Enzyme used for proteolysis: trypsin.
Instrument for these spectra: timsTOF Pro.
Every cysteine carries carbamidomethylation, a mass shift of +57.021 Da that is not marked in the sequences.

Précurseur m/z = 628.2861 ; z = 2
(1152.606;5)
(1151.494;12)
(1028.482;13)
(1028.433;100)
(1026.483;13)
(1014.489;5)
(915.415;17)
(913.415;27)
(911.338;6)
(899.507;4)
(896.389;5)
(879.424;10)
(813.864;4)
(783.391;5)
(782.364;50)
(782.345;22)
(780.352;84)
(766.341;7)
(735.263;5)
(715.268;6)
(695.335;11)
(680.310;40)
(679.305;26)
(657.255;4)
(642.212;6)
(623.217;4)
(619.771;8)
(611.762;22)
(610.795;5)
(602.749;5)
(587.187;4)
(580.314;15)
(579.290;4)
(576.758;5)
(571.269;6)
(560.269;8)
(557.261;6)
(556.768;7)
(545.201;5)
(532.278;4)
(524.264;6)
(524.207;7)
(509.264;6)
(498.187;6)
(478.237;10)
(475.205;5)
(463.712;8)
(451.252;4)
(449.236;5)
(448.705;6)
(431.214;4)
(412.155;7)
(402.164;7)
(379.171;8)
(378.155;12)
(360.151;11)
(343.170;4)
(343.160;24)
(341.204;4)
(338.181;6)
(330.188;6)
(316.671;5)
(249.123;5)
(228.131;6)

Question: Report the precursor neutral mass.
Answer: 1254.558 Da, found by subtracting 1.00728 from the m/z and multiplying the difference by 2.

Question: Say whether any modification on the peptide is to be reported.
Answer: The answer is no.

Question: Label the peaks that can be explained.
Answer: y4 = 509.264, y5 +A = 580.314, y6 +D = 695.335, y7 +S = 782.364, y8 +M = 913.415, y9 +D = 1028.433, y10++ +L = 571.269, b2 +NL = 228.131, b3 +D = 343.160, y8-NH3 = 896.389, p-NH3++ = 619.771, DANT internal = 402.164

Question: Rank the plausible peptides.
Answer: NLDMSDANTFK
Confidence: 99%
Close rivals: none
Further peaks fit a co-eluting peptide: ETFVTPEDYR [z=2] - y2 = 338.181, y5 = 679.305, y6 = 780.352, y7 = 879.424, y8 = 1026.483